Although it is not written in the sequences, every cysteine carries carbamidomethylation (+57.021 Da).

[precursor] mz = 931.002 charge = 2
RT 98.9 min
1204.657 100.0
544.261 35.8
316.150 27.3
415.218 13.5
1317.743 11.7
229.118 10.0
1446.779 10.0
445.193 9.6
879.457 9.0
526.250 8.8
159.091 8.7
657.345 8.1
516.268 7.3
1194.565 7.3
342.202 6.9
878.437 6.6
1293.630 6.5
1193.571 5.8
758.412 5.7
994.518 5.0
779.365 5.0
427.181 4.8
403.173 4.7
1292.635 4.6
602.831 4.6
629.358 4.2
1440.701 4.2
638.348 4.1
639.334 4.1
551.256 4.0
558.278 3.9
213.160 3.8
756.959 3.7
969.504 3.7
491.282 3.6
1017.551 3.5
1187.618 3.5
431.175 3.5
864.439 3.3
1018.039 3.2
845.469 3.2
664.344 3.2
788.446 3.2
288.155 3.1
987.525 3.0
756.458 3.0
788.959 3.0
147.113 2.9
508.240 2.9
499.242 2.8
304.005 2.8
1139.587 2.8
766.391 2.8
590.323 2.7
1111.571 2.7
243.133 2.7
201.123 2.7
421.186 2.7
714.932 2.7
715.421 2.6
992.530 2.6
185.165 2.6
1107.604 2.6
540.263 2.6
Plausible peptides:
1. SDIVEIPLDLQFSSVAK | firm, 99%
PTMs: none
Formula: C84H137N19O28
Share of listed intensity explained: 63%
Backbone bonds with an ion: 9 of 16
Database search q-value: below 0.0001
Source protein: Serine/threonine kinase 31 (STK31, A0AAA9TTV1)
Protein positions: 129-145
Organism: Bos taurus
Neutral mass: 1859.989 Da
Residues whose order the peaks leave open: S1-I3, D9-Q11, S13-A16
Fragment annotation: 147.113 y(1); 185.165 internal IV-CO; 201.123 y(2)-NH3; 213.160 internal IV; 229.118 internal DI; 243.133 internal EI; 288.155 a(3); 316.150 b(3); 342.202 internal IVE; 415.218 b(4); 491.282 y(5); 516.268 a(5); 526.250 b(5)-H2O; 544.261 b(5); 602.831 y(11) 2+; 638.348 y(6); 639.334 b(6)-H2O; 657.345 b(6); 994.518 y(9); 1107.604 y(10); 1187.618 y(11)-NH3; 1204.657 y(11); 1317.743 y(12); 1446.779 y(13)

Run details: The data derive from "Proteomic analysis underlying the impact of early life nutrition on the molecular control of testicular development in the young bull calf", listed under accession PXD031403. Origin (species): Bos taurus. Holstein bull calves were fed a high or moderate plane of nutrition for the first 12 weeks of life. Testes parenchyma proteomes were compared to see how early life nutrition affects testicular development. Conditions of this sample: material: testes parenchyma. enzyme=trypsin. Data were collected with HCD fragmentation on Q Exactive.